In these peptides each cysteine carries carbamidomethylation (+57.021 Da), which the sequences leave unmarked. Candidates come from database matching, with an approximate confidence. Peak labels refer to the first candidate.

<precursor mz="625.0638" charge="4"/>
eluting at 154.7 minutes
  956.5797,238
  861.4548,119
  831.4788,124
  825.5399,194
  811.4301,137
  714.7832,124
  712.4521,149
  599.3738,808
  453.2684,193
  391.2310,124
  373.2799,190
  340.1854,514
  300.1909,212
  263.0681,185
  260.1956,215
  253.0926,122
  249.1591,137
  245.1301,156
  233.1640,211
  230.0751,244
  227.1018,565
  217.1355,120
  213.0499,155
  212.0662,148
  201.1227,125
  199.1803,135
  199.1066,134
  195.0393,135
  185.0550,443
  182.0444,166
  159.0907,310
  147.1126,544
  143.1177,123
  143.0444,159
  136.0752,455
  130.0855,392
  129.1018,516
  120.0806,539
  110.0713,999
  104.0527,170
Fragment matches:
* 147.1126 = y(1)
* 260.1956 = y(2)
* 373.2799 = y(3)
* 599.3738 = y(5)
* 300.1909 = y(5)++
* 712.4521 = y(6)
* 825.5399 = y(7)
* 956.5797 = y(8)
* 811.4301 = y(13)++
* 230.0751 = b(2)
* 714.7832 = b(11)++
* 129.1018 = y(1)-H2O
* 130.0855 = y(1)-NH3
* 212.0662 = b(2)-H2O
* 213.0499 = b(2)-NH3
* 199.1066 = int(PE-CO)
* 217.1355 = int(LM-CO)
* 227.1018 = int(PE)
* 245.1301 = int(LM)
* 253.0926 = int(HD)
* 263.0681 = int(DM[+15.9949])
* 340.1854 = int(LPE)
* 453.2684 = int(LLPE)
* 104.0527 = imm(M)
* 110.0713 = imm(H)
* 136.0752 = imm(Y)
* 159.0907 = imm(W)
Match: NDDM[+15.9949]VWVHDYHLMLLPELLK [high, 98%]
Elemental formula: C114H173N27O32S2
Calculated mass: 2496.2181 Da
Share of listed intensity explained: 76%
Bond coverage: 10 of 19
Protein match: Trehalose-6-phosphate synthase (DASC09_042690, A0AAV5QR85)
Position in protein: 135-154
Measured neutral mass: 2496.226 Da
Residues the ladder does not order: N1-D2, D3-V7, H8-H11, P16-E17

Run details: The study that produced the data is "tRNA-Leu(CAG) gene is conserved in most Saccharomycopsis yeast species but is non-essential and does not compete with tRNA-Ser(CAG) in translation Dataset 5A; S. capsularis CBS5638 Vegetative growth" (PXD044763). The sample was obtained from Saccharomycopsis capsularis. Experimental condition: strain: CBS5638; material: cells; time: 3 days (vegetative growth); medium: YPD agar. The digestion used trypsin. Measured on Q Exactive (HCD).